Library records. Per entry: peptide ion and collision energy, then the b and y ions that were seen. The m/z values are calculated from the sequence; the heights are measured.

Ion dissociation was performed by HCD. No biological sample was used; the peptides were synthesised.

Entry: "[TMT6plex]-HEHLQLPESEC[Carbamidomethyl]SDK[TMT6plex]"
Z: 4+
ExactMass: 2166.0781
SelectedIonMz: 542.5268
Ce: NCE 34
mz: [246.155, 289.671, 317.169, 329.857, 367.229, 369.686, 373.711, 376.276, 437.740, 491.303, 494.282, 496.272, 542.809, 578.335, 607.330, 633.331, 650.846, 715.367, 738.365, 746.415, 874.473, 987.557]
intensity: [20, 50, 140, 10, 30, 180, 140, 800, 960, 690, 1000, 80, 710, 910, 440, 160, 140, 130, 210, 120, 200, 290]
annotation: ["y2^2", "y3^2", "b3^2", "b6^3", "b1", "y4^2", "b4^2", "y1", "b5^2", "y2", "b6^2", "b2", "b7^2", "y3", "b8^2", "b3", "b9^2", "b10^2", "y4", "b4", "b5", "b6"]

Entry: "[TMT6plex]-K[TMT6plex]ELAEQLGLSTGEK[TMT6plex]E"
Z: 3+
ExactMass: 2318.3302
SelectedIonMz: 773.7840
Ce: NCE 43
mz: [148.060, 294.218, 358.739, 415.281, 450.800, 505.318, 515.321, 579.350, 587.428, 634.361, 635.892, 664.403, 691.382, 716.471, 720.945, 792.430, 829.555, 879.462, 900.592, 992.546, 1029.635, 1049.568, 1157.693, 1162.652, 1270.777, 1327.799]
intensity: [20, 70, 660, 470, 460, 410, 880, 1000, 180, 100, 130, 250, 310, 210, 20, 210, 130, 300, 150, 60, 210, 180, 90, 50, 20, 20]
annotation: ["y1", "b1^2", "b2^2", "b3^2", "b4^2", "y2", "b5^2", "b6^2", "b1", "y3", "b7^2", "b8^2", "y4", "b2", "b9^2", "y5", "b3", "y6", "b4", "y7", "b5", "y8", "b6", "y9", "b7", "b8"]

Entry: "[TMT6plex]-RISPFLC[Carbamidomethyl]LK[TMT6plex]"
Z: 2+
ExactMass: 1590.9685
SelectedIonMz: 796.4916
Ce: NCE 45
mz: [376.276, 386.271, 415.758, 472.300, 489.360, 499.355, 586.387, 649.390, 683.440, 762.474, 830.509, 909.543, 943.593, 1006.596, 1093.628, 1103.623, 1206.712, 1216.707]
intensity: [930, 1000, 80, 30, 340, 100, 130, 430, 40, 220, 170, 100, 110, 270, 120, 80, 60, 80]
annotation: ["y1", "b1", "b5^2", "b6^2", "y2", "b2", "b3", "y3", "b4", "y4", "b5", "y5", "b6", "y6", "y7", "b7", "y8", "b8"]

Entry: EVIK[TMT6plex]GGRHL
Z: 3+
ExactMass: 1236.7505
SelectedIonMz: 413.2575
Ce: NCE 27
mz: [132.102, 229.118, 269.161, 270.156, 448.785, 482.283, 505.327, 539.305, 553.835, 554.861]
intensity: [30, 120, 20, 40, 1000, 40, 950, 440, 70, 50]
annotation: ["y1", "b2", "y2", "y5^2", "y6^2", "y4", "y7^2", "y5", "b8^2", "y8^2"]

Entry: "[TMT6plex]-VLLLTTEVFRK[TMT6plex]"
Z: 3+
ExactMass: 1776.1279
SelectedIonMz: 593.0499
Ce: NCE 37
mz: [329.239, 376.276, 389.760, 442.323, 555.407, 611.871, 668.414, 668.491, 724.956, 769.539, 999.629, 1109.652, 1222.736]
intensity: [500, 500, 625, 375, 625, 250, 250, 250, 1000, 250, 250, 250, 125]
annotation: ["b1", "y1", "y4^2", "b2", "b3", "y8^2", "y9^2", "b4", "y10^2", "b5", "b7", "y7", "y8"]

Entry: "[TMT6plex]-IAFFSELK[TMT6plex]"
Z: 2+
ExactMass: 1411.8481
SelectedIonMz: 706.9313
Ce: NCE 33
mz: [343.254, 376.276, 414.291, 489.360, 561.360, 618.402, 705.434, 708.428, 795.460, 852.503, 924.503, 999.571, 1037.587, 1070.608]
intensity: [680, 400, 530, 350, 410, 80, 480, 250, 100, 420, 350, 410, 250, 1000]
annotation: ["b1", "y1", "b2", "y2", "b3", "y3", "y4", "b4", "b5", "y5", "b6", "y6", "b7", "y7"]

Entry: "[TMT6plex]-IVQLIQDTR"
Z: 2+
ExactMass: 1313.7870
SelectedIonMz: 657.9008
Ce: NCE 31
mz: [175.119, 276.167, 343.254, 391.194, 442.323, 519.252, 570.381, 632.336, 683.465, 745.420, 796.549, 873.479, 924.608, 972.547, 1039.635, 1140.683]
intensity: [70, 1000, 170, 20, 110, 20, 90, 30, 160, 30, 140, 70, 60, 180, 640, 30]
annotation: ["y1", "y2", "b1", "y3", "b2", "y4", "b3", "y5", "b4", "y6", "b5", "y7", "b6", "y8", "b7", "b8"]

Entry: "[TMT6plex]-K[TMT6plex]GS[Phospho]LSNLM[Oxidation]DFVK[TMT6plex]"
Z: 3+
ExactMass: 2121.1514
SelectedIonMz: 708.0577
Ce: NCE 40
mz: [294.218, 322.728, 376.276, 406.228, 475.344, 563.307, 587.428, 619.849, 622.413, 737.440, 884.475]
intensity: [60, 100, 1000, 50, 410, 90, 70, 40, 450, 240, 40]
annotation: ["b1^2", "b2^2", "y1", "b3^2", "y2", "b6^2", "b1", "b7^2", "y3", "y4", "y5"]

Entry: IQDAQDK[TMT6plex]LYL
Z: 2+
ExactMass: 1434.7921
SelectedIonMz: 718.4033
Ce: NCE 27
mz: [242.150, 295.165, 357.177, 408.249, 428.214, 514.782, 556.273, 571.324, 652.856, 661.861, 671.299, 765.507, 880.534, 1008.593, 1028.557, 1079.630, 1141.641, 1194.657]
intensity: [1000, 449, 551, 51, 269, 744, 128, 539, 500, 205, 115, 295, 500, 487, 231, 372, 231, 1000]
annotation: ["b2", "y2", "b3", "y3", "b4", "b7^2", "b5", "b8^2", "b9^2", "y9^2", "b6", "y4", "y5", "y6", "b7", "y7", "b8", "y8"]

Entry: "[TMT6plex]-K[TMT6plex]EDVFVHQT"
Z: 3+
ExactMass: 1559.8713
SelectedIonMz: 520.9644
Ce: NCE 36
mz: [120.066, 248.124, 358.739, 385.183, 416.252, 465.787, 539.321, 588.855, 657.385, 831.498, 930.566, 1077.635, 1176.703]
intensity: [30, 30, 20, 30, 360, 290, 1000, 650, 60, 60, 50, 140, 100]
annotation: ["y1", "y2", "b2^2", "y3", "b3^2", "b4^2", "b5^2", "b6^2", "b7^2", "b3", "b4", "b5", "b6"]

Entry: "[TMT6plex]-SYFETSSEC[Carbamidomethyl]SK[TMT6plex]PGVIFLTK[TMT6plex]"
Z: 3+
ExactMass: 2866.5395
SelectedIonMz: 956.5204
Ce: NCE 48
mz: [317.202, 376.276, 477.323, 480.266, 590.407, 627.334, 737.476, 756.377, 850.560, 857.424, 882.929, 944.456, 959.966, 1031.488, 1103.703, 1160.531]
intensity: [1000, 540, 380, 610, 220, 380, 210, 400, 70, 180, 50, 90, 30, 60, 80, 70]
annotation: ["b1", "y1", "y2", "b2", "y3", "b3", "y4", "b4", "y5", "b5", "b11^2", "b6", "b13^2", "b7", "y8", "b8"]

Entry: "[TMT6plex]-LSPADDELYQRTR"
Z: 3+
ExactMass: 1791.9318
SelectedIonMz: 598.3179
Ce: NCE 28
mz: [175.119, 276.167, 280.667, 343.254, 362.198, 418.741, 430.286, 483.262, 540.775, 560.326, 682.334, 713.403, 723.390, 725.850, 759.393, 809.917, 828.430, 957.473, 965.516, 1070.557]
intensity: [110, 50, 20, 90, 40, 320, 130, 1000, 770, 30, 50, 240, 20, 90, 30, 60, 240, 120, 10, 30]
annotation: ["y1", "y2", "y4^2", "b1", "y5^2", "y6^2", "b2", "y7^2", "y8^2", "y4", "y11^2", "b5", "y5", "y12^2", "b11^2", "b12^2", "b6", "b7", "y7", "b8"]

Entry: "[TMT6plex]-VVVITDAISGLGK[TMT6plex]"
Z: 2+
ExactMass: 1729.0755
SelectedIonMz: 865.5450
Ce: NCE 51
mz: [329.239, 376.276, 428.307, 433.297, 527.375, 546.381, 603.403, 640.460, 690.435, 856.534]
intensity: [1000, 80, 680, 110, 260, 30, 30, 40, 30, 60]
annotation: ["b1", "y1", "b2", "y2", "b3", "y3", "y4", "b4", "y5", "b6"]